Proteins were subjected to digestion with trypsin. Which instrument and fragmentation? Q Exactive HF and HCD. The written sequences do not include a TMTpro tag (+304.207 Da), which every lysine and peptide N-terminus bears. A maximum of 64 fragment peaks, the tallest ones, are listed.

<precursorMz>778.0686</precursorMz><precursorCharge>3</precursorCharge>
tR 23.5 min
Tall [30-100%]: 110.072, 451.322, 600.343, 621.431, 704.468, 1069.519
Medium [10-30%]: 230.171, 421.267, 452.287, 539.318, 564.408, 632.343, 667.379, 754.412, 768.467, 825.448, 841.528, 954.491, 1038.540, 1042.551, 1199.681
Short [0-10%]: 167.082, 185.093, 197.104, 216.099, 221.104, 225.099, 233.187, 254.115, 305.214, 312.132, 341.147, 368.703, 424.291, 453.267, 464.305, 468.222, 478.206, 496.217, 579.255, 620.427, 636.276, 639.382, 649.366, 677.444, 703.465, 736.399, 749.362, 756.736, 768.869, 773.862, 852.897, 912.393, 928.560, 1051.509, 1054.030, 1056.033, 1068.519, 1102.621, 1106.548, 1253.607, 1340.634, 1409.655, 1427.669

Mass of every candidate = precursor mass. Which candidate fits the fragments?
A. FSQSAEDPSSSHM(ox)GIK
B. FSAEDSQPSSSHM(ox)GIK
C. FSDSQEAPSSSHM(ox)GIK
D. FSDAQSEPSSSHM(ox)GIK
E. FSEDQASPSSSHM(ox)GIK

Candidate A, FSQSAEDPSSSHM(ox)GIK. Matching the b and y ions to the spectrum gives 16 for A, 12 for B, 12 for C, 12 for D and 12 for E.

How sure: 0.99
Annotated peaks: Imm-H = 110.072, int(PS-H2O) = 167.082, int(PS) = 185.093, int(SH-CO) = 197.104, int(SQ) = 216.099, int(SH) = 225.099, intact tag = 305.214, int(SSH) = 312.132, y5-CH4SO^2+ = 421.267, a1 = 424.291, y1 = 451.322, b1 = 452.287, y5^2+ = 453.267, int(PSSSH) = 496.217, b2 = 539.318, y2 = 564.408, y9-CH4SO^2+ = 600.343, y3 = 621.431, y9^2+ = 632.343, a3 = 639.382, b3-H2O = 649.366, b3 = 667.379, y4-CH4SO = 704.468, b4-H2O = 736.399, b4 = 754.412, precursor-CH4SO^3+ = 756.736, y4 = 768.467, b12-H2O^2+ = 773.862, b5 = 825.448, y5-CH4SO = 841.528, y6-CH4SO = 928.560, b6 = 954.491, b7-H2O = 1051.509, b7 = 1069.519, y8-CH4SO = 1102.621, y9-CH4SO = 1199.681, b9 = 1253.607, b10 = 1340.634, b11-H2O = 1409.655, b11 = 1427.669